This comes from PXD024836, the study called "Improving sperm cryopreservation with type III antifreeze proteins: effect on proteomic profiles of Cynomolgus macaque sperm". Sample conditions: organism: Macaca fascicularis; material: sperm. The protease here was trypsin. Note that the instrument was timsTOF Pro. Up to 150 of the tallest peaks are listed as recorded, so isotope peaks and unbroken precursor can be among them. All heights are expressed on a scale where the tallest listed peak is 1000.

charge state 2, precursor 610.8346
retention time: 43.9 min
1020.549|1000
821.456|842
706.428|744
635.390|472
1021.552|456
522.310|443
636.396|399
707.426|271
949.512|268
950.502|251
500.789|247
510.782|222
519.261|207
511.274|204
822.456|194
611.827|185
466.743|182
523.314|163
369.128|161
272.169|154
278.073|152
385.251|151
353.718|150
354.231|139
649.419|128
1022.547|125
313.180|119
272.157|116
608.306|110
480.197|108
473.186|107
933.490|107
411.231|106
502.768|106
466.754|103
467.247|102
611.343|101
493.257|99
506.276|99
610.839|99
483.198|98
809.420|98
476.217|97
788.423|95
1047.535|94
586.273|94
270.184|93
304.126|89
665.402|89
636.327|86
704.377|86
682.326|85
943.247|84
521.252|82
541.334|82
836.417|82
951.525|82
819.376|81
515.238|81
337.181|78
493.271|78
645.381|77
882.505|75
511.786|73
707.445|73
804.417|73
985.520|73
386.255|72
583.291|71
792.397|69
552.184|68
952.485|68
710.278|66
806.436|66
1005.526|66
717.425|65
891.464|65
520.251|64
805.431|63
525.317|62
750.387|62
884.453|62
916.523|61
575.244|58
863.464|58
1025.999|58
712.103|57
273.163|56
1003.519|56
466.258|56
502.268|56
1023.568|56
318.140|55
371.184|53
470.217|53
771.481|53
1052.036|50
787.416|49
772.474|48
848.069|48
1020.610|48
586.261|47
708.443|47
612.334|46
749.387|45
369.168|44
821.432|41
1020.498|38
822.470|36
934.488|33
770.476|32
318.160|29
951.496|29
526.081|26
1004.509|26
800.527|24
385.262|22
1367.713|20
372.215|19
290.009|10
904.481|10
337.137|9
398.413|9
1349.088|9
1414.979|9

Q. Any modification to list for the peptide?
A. Modifications to report: none.

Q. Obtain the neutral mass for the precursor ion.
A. The expression (m/z − 1.00728) × 2 evaluates to 1219.655 Da.

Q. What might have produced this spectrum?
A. {"SIAQDALHIPR": "99%"}

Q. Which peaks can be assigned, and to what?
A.
b3: 272.16
y2: 272.17
y6++: 353.72
y3: 385.25
y3 isotope: 386.26
y7++: 411.23
y8-H2O++: 466.26
b9-NH3++: 466.74
b9-NH3++ isotope: 467.25
y9-NH3++: 502.27
y9++: 510.78
b5: 515.24
y4: 522.31
y4 isotope: 523.31
b6: 586.27
p++: 610.84
p++ isotope: 611.34
y5: 635.39
y5 isotope: 636.40
b7-NH3: 682.33
y6: 706.43
y6 isotope: 707.43
y7-NH3: 804.42
y7: 821.46
y7 isotope: 822.46
b8: 836.42
b9: 949.51
y9-NH3: 1003.52
y9: 1020.55
y9 isotope: 1021.55
y9 2nd isotope: 1022.55

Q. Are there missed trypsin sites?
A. No.

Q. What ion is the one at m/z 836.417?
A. The m/z 836.417 peak is b8, meaning the first 8 residues (SIAQDALH), charge 1+.

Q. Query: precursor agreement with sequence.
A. The theoretical m/z is 610.8409, which gives an error of -10.4 ppm.

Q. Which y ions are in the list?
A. y2, y3, y4, y5, y6, y7 and y9.